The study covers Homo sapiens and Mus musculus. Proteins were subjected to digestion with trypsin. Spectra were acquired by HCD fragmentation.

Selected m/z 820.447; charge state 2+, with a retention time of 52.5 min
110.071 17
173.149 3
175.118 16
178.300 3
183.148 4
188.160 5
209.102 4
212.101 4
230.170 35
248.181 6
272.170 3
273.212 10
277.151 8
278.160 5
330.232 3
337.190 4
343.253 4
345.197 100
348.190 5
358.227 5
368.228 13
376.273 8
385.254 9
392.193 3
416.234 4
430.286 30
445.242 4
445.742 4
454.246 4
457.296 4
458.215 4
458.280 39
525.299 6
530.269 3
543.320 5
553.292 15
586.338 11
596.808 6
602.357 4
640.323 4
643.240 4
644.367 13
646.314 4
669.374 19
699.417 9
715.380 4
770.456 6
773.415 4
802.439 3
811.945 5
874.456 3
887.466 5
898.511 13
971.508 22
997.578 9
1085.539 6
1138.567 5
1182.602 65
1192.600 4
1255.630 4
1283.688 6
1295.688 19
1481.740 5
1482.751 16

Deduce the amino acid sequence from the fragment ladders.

Converting the precursor at m/z 820.447 (2+) to neutral mass gives 1638.879 Da.

y series from the C-terminal end, starting value H2O + H+ (19.018):
y1 175.118: +156.100 = R
y3 385.254: +210.136 = a gap that fits L/I + P (order open)
y5 543.320: +158.066 = a gap that fits A + S, or G + T (order open)
y6 644.367: +101.047 = T
y7 773.415: +129.048 = E
y8 874.456: +101.041 = T
y9 971.508: +97.052 = P
y10 1085.539: +114.031 = N
y11 1182.602: +97.063 = P
y12 1295.688: +113.086 = L/I
What is left from the last y ion to MH+: 344.20 = D with the terminal +229.16

b ladder from the N-terminus, baseline proton = 1.007:
b1 345.197: +344.190 = D with the terminal +229.16
b2 458.280: +113.083 = L/I
b4 669.374: +211.094 = a gap that fits N + P (order open)
b? 1255.630: +586.256 = a stretch of undetermined residues
Remainder from the last b ion to MH+ minus water: 366.25 = a stretch of undetermined residues

Reading, N- to C-terminus: [TMT6plex]-DLPNPTET[158.066][210.136]R (unresolved stretches are given as masses). Each L may be isoleucine.

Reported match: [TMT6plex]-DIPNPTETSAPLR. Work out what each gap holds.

158.066: SA, 158.069 by calculation
210.136: PL, 210.137 by calculation
The whole peptide comes to 1638.878 Da, against 1638.879 measured.

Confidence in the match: very high, 99%
Peak assignments:
175.118,y1
212.101,internal PN
230.170,whole tag
345.197,b1
368.228,y3-NH3
385.254,y3
430.286,a2
458.280,b2
543.320,y5
644.367,y6
669.374,b4
773.415,y7
874.456,y8
971.508,y9
1085.539,y10
1182.602,y11
1255.630,b10
1295.688,y12